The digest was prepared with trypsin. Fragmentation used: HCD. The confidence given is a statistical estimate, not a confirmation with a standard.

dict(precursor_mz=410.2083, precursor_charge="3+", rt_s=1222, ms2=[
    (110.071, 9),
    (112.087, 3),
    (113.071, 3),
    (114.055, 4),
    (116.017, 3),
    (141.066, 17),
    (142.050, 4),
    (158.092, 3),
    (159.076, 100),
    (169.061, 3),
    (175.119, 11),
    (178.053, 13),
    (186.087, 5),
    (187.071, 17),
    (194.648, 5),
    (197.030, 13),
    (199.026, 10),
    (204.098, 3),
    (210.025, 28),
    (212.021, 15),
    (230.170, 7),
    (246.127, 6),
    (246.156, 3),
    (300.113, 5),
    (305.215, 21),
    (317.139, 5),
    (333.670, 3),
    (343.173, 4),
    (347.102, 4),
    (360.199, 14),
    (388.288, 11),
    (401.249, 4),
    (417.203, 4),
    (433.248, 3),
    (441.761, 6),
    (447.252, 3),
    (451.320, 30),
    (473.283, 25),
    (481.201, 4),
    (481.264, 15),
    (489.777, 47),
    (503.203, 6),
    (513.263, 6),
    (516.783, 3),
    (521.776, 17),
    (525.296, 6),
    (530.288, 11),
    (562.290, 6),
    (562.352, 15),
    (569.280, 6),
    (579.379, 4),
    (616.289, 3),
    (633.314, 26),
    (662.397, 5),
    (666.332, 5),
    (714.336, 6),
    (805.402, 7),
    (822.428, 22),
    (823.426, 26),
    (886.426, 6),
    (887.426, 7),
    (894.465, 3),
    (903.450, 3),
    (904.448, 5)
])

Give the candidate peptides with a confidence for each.
DAC(cam)RM(ox)QK(tmtpro)
Est. probability: 98%

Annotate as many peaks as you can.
[(112.087, "imm R-NH3"), (159.076, "a2"), (169.061, "b2-H2O"), (187.071, "b2"), (305.215, "cleaved tag"), (347.102, "b3"), (433.248, "y4-NH3++"), (441.761, "y4++"), (451.320, "y1"), (489.777, "y5-CH4SO++"), (503.203, "b4"), (513.263, "y5-NH3++"), (521.776, "y5++"), (562.352, "y2-NH3"), (579.379, "y2")]

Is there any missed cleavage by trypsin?
1 missed: after R4.

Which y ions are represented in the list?
y1, y2, y4 and y5.